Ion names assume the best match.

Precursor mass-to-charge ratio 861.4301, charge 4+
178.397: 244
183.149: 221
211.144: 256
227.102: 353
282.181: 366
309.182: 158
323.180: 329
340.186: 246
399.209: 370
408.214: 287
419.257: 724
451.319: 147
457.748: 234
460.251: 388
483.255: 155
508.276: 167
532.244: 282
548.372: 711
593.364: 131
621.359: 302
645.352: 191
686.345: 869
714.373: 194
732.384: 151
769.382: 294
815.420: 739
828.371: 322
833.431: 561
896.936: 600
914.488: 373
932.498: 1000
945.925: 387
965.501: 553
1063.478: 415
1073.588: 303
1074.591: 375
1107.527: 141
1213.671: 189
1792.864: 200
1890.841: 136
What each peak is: [(460.251, "y4+"), (686.345, "y6+ +PE"), (1063.478, "y9+ +PVT(ph)"), (532.244, "y9++"), (1890.841, "y17+"), (945.925, "y17++"), (419.257, "b1+ +(tmtpro)-N"), (645.352, "b3+ +PE"), (732.384, "b4+ +S"), (833.431, "b5+ +T"), (932.498, "b6+ +V"), (1213.671, "b9+ +PIA"), (769.382, "y7-H3PO4+"), (965.501, "y9-H3PO4+"), (483.255, "y9-H3PO4++"), (1792.864, "y17-H3PO4+"), (896.936, "y17-H3PO4++"), (714.373, "b4-H2O+"), (815.420, "b5-H2O+"), (914.488, "b6-H2O+"), (183.149, "internal-PI-CO"), (211.144, "internal-PI"), (227.102, "internal-PE"), (282.181, "internal-PIA"), (340.186, "internal-PEL"), (508.276, "internal-PIAPE"), (621.359, "internal-PIAPEL")]
Sequence: (tmtpro)-NPESTVPIAPELPPSTSTEQPVT(ph)PEPTSR [probable]
Molecular formula: C140[13C]7H238N35[15N]2O55P
Calculated mass: 3441.6877 Da
Mass error: +1.0 ppm
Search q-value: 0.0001

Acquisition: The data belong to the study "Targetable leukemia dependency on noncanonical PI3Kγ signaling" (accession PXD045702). The origin of the sample is Homo sapiens. Conditions of this sample: extract: phosphopeptide enrichment (Fe-NTA). Protein digestion was performed with trypsin. The mass spectrometer used was Orbitrap Fusion Lumos, with HCD as the fragmentation method.